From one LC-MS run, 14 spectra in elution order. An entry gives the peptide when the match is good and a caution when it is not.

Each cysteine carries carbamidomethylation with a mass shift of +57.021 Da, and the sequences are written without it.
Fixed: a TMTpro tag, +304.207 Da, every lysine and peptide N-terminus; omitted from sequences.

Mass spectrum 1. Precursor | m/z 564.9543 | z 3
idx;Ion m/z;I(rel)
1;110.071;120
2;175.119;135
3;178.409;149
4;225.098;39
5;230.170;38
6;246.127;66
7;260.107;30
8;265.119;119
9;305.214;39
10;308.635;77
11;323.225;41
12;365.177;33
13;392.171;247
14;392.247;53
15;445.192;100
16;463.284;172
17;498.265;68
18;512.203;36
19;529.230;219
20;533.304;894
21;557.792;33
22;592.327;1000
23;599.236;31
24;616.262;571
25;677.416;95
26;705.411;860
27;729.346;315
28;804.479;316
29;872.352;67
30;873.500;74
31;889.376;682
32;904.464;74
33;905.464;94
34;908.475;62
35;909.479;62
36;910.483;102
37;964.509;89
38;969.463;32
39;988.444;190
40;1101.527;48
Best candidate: SAELVCLSHGCR
Est. probability: 99%
Monoisotopic mass: 1691.8408 Da | Precursor error: +0.2 ppm | Neutral mass: 1691.841 Da | Termini: one end was not made by the enzyme
Matched peaks: 175.119 is y1, 392.171 is y3, 529.230 is y4, 265.119 is y4^2+, 616.262 is y5, 308.635 is y5^2+, 729.346 is y6, 365.177 is y6^2+, 889.376 is y7, 445.192 is y7^2+, 988.444 is y8, 1101.527 is y9, 392.247 is b1, 463.284 is b2, 592.327 is b3, 705.411 is b4, 804.479 is b5, 964.509 is b6, 512.203 is y4-17, 599.236 is y5-17, 872.352 is y7-17, 677.416 is a4, 225.098 is int. SH, 260.107 is int. VC, 110.071 is immonium H, 305.214 is tag ion

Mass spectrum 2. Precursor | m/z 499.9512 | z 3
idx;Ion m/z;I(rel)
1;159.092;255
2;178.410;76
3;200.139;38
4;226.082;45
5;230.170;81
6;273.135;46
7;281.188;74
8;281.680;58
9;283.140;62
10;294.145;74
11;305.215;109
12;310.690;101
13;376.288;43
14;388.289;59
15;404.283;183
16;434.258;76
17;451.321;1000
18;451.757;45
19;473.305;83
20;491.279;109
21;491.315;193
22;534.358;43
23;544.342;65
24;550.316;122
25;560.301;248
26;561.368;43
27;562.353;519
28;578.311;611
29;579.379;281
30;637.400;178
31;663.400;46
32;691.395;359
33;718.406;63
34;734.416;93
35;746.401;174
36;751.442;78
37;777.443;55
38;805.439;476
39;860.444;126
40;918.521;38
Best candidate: EGSPANWK via the M+1 peak
Est. probability: 99%
Monoisotopic mass: 1495.8280 Da | Neutral mass: 1496.832 Da (M+1 peak)
Matched peaks: 451.321 is y1, 637.400 is y2, 751.442 is y3, 434.258 is b1, 491.279 is b2, 578.311 is b3, 746.401 is b5, 860.444 is b6, 310.690 is y2-17^2+, 734.416 is y3-17, 451.757 is y5-17^2+, 560.301 is b3-18, 550.316 is a3, 718.406 is a5, 283.140 is int. PAN, 159.092 is immonium W, 305.215 is tag ion

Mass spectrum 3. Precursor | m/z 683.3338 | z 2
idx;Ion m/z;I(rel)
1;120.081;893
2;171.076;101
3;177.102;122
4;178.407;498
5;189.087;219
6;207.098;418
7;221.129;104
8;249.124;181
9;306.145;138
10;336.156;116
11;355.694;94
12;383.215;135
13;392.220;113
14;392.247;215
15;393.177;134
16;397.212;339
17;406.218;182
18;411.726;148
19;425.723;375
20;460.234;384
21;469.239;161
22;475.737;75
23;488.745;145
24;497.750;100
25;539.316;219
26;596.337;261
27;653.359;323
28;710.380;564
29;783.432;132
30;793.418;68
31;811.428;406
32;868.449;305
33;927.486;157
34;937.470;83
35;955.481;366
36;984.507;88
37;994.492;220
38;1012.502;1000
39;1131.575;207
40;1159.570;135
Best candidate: SFGGGTGSGFTS
Est. probability: 99%
Monoisotopic mass: 1364.6533 Da | Precursor error: -0.2 ppm | Neutral mass: 1364.653 Da | Termini: one end was not made by the enzyme
Matched peaks: 207.098 is y2, 392.247 is b1, 539.316 is b2, 596.337 is b3, 653.359 is b4, 710.380 is b5, 811.428 is b6, 868.449 is b7, 955.481 is b8, 1012.502 is b9, 1159.570 is b10, 189.087 is y2-18, 336.156 is y3-18, 393.177 is y4-18, 793.418 is b6-18, 937.470 is b8-18, 994.492 is b9-18, 783.432 is a6, 927.486 is a8, 984.507 is a9, 1131.575 is a10, 221.129 is int. FT-28, 249.124 is int. FT, 306.145 is int. GFT, 120.081 is immonium F

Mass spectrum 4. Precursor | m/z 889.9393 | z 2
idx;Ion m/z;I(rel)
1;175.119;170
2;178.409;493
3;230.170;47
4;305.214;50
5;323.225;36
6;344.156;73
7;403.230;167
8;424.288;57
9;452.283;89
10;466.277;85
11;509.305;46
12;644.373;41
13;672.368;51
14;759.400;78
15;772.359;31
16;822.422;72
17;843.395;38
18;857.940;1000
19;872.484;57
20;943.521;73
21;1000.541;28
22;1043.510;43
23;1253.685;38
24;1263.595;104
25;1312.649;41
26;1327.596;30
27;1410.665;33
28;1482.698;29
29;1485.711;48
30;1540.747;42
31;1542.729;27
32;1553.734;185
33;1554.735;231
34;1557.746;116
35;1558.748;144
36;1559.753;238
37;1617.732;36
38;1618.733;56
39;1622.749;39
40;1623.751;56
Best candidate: FGYSIAGNM(ox)DLDR
Est. probability: 99%
Monoisotopic mass: 1777.8630 Da | Precursor error: +0.6 ppm | Neutral mass: 1777.864 Da | Termini: one end was not made by the enzyme
Matched peaks: 175.119 is y1, 403.230 is y3, 1327.596 is y12, 452.283 is b1, 509.305 is b2, 672.368 is b3, 759.400 is b4, 872.484 is b5, 943.521 is b6, 1000.541 is b7, 772.359 is y7-64, 843.395 is y8-64, 1043.510 is y10-64, 1263.595 is y12-64, 1312.649 is b10-64, 424.288 is a1, 644.373 is a3, 857.940 is precursor-64^2+, 305.214 is tag ion

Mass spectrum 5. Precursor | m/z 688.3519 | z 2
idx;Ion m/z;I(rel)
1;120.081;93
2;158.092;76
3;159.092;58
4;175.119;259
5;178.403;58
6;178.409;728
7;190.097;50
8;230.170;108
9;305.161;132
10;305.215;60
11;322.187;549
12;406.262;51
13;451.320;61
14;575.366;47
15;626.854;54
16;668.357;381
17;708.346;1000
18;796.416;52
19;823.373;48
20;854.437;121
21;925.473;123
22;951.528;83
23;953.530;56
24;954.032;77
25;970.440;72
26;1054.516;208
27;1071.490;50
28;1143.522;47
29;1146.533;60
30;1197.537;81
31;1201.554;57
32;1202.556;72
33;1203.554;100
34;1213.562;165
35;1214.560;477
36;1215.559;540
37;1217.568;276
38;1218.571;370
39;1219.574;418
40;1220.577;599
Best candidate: TFDWAEFR
Est. probability: 99%
Monoisotopic mass: 1374.6893 Da | Precursor error: -0.0 ppm | Neutral mass: 1374.689 Da
Matched peaks: 175.119 is y1, 322.187 is y2, 708.346 is y5, 823.373 is y6, 970.440 is y7, 406.262 is b1, 668.357 is b3, 854.437 is b4, 925.473 is b5, 1054.516 is b6, 158.092 is y1-17, 305.161 is y2-17, 120.081 is immonium F, 159.092 is immonium W, 305.215 is tag ion

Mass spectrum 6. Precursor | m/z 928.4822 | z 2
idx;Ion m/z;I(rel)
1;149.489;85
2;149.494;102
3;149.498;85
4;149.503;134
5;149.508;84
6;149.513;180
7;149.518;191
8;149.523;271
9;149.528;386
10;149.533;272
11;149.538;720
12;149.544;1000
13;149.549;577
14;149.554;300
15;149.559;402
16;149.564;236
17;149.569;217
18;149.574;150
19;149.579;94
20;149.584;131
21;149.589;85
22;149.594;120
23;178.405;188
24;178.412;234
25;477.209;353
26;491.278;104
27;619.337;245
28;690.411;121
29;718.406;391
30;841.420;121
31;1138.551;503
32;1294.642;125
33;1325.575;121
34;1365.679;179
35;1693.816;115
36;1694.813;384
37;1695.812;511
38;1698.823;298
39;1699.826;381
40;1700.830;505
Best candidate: GEAGVPAEFSIW(diox)TR
Est. probability: 40%
Alternative assignments: none of these (60%)
Neutral mass: 1854.950 Da
Matched peaks: 841.420 is y6, 1138.551 is y9, 1294.642 is y11, 1365.679 is y12, 491.278 is b2, 619.337 is b4, 718.406 is b5, 477.209 is y3-17, 690.411 is a5

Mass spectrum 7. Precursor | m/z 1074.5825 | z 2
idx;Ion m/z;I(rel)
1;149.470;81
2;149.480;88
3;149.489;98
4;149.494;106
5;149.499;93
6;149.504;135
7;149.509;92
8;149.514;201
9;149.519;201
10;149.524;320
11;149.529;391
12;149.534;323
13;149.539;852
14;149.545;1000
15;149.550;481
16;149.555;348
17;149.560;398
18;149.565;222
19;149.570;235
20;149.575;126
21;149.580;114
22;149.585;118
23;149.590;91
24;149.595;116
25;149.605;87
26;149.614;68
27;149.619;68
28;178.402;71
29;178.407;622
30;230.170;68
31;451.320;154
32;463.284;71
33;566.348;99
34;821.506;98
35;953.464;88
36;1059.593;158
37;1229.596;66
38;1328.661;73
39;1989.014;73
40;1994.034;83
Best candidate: SAFNNDAGFVAALDK
Est. probability: 80%
Alternative assignments: none of these (20%)
Neutral mass: 2147.150 Da
Matched peaks: 451.320 is y1, 566.348 is y2, 821.506 is y5, 463.284 is b2, 953.464 is b6

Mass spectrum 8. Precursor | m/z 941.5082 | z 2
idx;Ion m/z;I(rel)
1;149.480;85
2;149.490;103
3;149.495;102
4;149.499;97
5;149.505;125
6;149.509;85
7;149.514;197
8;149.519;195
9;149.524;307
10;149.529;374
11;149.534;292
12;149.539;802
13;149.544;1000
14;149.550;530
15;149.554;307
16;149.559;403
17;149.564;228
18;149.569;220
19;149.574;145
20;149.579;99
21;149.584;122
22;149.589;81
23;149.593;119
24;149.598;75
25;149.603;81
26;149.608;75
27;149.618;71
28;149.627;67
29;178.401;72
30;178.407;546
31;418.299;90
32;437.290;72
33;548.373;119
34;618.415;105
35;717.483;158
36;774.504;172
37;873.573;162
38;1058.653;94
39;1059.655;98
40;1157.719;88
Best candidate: ITVVGVGQVGM(ox)ACAIS
Est. probability: 90%
Monoisotopic mass: 1881.0024 Da | Precursor error: -0.3 ppm | Neutral mass: 1881.002 Da | Termini: one end was not made by the enzyme
Matched peaks: 418.299 is b1, 618.415 is b3, 717.483 is b4, 774.504 is b5, 873.573 is b6, 1058.653 is b8, 1157.719 is b9, 1059.655 is b8 13C

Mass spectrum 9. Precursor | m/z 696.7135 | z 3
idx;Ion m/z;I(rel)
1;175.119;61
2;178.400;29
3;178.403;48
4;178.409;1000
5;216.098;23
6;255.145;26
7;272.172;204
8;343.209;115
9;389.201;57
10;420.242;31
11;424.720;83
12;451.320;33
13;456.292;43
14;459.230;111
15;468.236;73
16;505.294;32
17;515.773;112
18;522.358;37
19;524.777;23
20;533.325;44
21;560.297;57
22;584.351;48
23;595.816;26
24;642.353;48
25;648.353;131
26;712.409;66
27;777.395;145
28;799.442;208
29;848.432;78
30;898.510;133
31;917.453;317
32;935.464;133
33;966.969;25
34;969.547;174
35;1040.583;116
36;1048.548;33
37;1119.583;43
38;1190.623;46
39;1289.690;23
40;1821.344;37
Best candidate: DLDQ(deam)ASLAAVSQQLAPR
Est. probability: 99%
Monoisotopic mass: 2087.1183 Da | Precursor error: +0.2 ppm | Neutral mass: 2087.119 Da
Matched peaks: 175.119 is y1, 272.172 is y2, 343.209 is y3, 456.292 is y4, 584.351 is y5, 712.409 is y6, 799.442 is y7, 898.510 is y8, 969.547 is y9, 1040.583 is y10, 420.242 is b1, 533.325 is b2, 648.353 is b3, 777.395 is b4, 848.432 is b5, 935.464 is b6, 1048.548 is b7, 1119.583 is b8, 1190.623 is b9, 1289.690 is b10, 255.145 is y2-17, 917.453 is b6-18, 216.098 is int. SQ

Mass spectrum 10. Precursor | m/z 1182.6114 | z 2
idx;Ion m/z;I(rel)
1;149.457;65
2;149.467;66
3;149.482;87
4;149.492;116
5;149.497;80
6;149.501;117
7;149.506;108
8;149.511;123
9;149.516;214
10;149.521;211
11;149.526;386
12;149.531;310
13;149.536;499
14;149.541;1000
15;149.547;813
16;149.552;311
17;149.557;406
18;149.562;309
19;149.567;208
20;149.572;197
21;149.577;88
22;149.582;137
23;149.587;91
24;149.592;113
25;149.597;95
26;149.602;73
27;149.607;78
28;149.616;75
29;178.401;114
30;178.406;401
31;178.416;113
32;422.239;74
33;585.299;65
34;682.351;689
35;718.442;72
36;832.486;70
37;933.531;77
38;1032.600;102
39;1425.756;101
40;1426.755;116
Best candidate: NVSINTVTYEWAPPVQNQ
Est. probability: 85%
Alternative assignments: none of these (15%)
Monoisotopic mass: 2363.2082 Da | Precursor error: +0.0 ppm | Neutral mass: 2363.208 Da | Termini: one end was not made by the enzyme
Matched peaks: 585.299 is y5, 682.351 is y6, 718.442 is b4, 832.486 is b5, 933.531 is b6, 1032.600 is b7, 1425.756 is b10, 1426.755 is b10 13C

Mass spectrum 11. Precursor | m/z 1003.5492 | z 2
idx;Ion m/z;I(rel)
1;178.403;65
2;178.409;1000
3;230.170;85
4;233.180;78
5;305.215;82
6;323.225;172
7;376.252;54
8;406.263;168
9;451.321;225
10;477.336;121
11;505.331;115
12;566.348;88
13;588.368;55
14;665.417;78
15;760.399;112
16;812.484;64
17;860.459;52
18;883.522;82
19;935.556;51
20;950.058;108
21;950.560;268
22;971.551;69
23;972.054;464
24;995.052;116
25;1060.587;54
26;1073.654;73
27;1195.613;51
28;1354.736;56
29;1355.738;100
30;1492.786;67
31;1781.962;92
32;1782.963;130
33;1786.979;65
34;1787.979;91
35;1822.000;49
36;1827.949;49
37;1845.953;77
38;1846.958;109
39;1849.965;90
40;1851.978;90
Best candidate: TVM(ox)E(-h2o)NFVAFVDK
Est. probability: 85%
Alternative assignments: none of these (15%)
Monoisotopic mass: 2005.0840 Da | Precursor error: -0.1 ppm | Neutral mass: 2005.084 Da
Matched peaks: 451.321 is y1, 566.348 is y2, 665.417 is y3, 812.484 is y4, 883.522 is y5, 1354.736 is y9, 406.263 is b1, 505.331 is b2, 588.368 is b3-64, 477.336 is a2, 971.551 is precursor-64^2+, 305.215 is tag ion

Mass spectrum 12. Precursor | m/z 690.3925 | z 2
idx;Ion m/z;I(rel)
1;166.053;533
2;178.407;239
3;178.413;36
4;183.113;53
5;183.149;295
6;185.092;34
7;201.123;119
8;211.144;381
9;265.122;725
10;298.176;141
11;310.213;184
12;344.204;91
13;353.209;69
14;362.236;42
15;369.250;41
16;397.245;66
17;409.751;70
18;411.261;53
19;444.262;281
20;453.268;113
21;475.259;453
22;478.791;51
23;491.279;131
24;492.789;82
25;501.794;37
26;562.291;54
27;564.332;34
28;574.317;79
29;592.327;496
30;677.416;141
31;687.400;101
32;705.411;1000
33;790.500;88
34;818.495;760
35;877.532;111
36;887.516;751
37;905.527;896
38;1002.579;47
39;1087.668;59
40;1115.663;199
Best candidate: GETLLSPLVM(ox)
Est. probability: 99%
Monoisotopic mass: 1378.7702 Da | Precursor error: +0.1 ppm | Neutral mass: 1378.770 Da | Termini: one end was not made by the enzyme
Matched peaks: 166.053 is y1, 265.122 is y2, 475.259 is y4, 562.291 is y5, 362.236 is b1, 491.279 is b2, 592.327 is b3, 705.411 is b4, 818.495 is b5, 905.527 is b6, 1002.579 is b7, 1115.663 is b8, 201.123 is y2-64, 411.261 is y4-64, 574.317 is b3-18, 687.400 is b4-18, 887.516 is b6-18, 564.332 is a3, 677.416 is a4, 790.500 is a5, 877.532 is a6, 1087.668 is a8, 183.149 is int. PL-28, 185.092 is int. SP, 211.144 is int. PL, 298.176 is int. LSP, 310.213 is int. PLV, 397.245 is int. SPLV

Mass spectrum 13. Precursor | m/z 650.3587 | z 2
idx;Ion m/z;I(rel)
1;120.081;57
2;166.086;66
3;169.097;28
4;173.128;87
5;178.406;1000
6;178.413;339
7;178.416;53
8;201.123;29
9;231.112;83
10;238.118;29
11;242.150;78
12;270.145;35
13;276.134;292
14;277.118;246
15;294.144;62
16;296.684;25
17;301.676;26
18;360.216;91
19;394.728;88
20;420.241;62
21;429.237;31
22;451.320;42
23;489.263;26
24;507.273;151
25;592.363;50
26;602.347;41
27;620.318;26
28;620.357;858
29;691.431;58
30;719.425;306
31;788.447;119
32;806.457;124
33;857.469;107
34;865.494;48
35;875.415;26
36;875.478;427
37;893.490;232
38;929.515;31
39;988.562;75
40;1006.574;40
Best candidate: DSLVSSLQF
Est. probability: 99%
Monoisotopic mass: 1298.7043 Da | Precursor error: -1.1 ppm | Neutral mass: 1298.703 Da | Termini: one end was not made by the enzyme
Matched peaks: 166.086 is y1, 294.144 is y2, 420.241 is b1, 507.273 is b2, 620.357 is b3, 719.425 is b4, 806.457 is b5, 893.490 is b6, 1006.574 is b7, 276.134 is y2-18, 277.118 is y2-17, 489.263 is b2-18, 602.347 is b3-18, 788.447 is b5-18, 875.478 is b6-18, 988.562 is b7-18, 592.363 is a3, 691.431 is a4, 865.494 is a6, 173.128 is int. SL-28, 201.123 is int. SL, 242.150 is int. LQ, 120.081 is immonium F

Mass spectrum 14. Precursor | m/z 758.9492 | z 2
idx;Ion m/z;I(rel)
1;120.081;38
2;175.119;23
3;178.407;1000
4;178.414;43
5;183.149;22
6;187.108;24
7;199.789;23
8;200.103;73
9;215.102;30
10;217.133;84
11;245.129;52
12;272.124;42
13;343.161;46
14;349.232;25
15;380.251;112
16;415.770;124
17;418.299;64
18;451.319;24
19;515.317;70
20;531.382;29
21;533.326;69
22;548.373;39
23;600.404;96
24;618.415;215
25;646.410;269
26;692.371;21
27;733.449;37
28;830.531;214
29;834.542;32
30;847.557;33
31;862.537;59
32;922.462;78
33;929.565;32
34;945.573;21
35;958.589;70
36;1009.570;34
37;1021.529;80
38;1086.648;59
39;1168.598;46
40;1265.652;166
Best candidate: LDLLAQAGVDVV
Est. probability: 99%
Monoisotopic mass: 1515.8833 Da | Precursor error: +0.4 ppm | Neutral mass: 1515.884 Da | Termini: one end was not made by the enzyme
Matched peaks: 418.299 is b1, 533.326 is b2, 646.410 is b3, 830.531 is b5, 958.589 is b6, 1086.648 is b8, 515.317 is b2-18, 618.415 is a3, 272.124 is int. GVD, 343.161 is int. AGVD

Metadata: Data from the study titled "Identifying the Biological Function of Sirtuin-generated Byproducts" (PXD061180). Species: Homo sapiens. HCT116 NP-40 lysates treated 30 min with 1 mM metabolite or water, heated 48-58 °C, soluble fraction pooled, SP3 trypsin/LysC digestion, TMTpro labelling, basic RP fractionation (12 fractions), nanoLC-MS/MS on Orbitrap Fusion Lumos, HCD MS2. Conditions of this sample: strain: HCT116; material: cell lysate; extract: soluble fraction after 48-58 °C heat gradient; multiplexed treatments: water control, O-acetyl-ADP-ribose, ADP-ribose, nicotinamide, NAD, AMP (1 mM each). Protein digestion was performed with trypsin. The instrument in this experiment was Orbitrap Fusion Lumos; ions were fragmented by HCD.